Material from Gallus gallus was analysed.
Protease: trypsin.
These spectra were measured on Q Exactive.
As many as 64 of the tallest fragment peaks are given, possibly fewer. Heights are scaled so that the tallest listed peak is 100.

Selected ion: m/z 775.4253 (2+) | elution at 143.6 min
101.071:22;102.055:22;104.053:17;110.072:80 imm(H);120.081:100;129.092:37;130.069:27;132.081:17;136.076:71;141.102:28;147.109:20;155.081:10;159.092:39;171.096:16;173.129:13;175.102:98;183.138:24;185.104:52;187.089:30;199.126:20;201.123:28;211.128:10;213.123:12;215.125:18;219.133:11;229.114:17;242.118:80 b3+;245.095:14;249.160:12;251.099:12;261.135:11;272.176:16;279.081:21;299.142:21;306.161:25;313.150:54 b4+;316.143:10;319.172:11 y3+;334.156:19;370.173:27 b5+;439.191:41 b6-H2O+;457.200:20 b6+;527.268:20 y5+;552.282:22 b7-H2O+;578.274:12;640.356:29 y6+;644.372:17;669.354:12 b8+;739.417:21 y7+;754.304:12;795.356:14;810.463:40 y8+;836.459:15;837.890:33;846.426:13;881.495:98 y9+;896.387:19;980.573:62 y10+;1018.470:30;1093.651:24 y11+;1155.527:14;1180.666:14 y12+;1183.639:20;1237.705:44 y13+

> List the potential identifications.
(ac)-AAGAGSLVAAVLAHSGR
Reliability: very strong

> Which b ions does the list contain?
b3, b4, b5, b6 and b8.

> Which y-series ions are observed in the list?
y3, y5, y6, y7, y8, y9, y10, y11, y12 and y13.

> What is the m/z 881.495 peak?
The m/z 881.495 peak is y9+, meaning the last 9 residues (AAVLAHSGR), charge 1+.

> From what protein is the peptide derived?
ZW10 protein (zw10, Q9PU43), residues 2 to 18.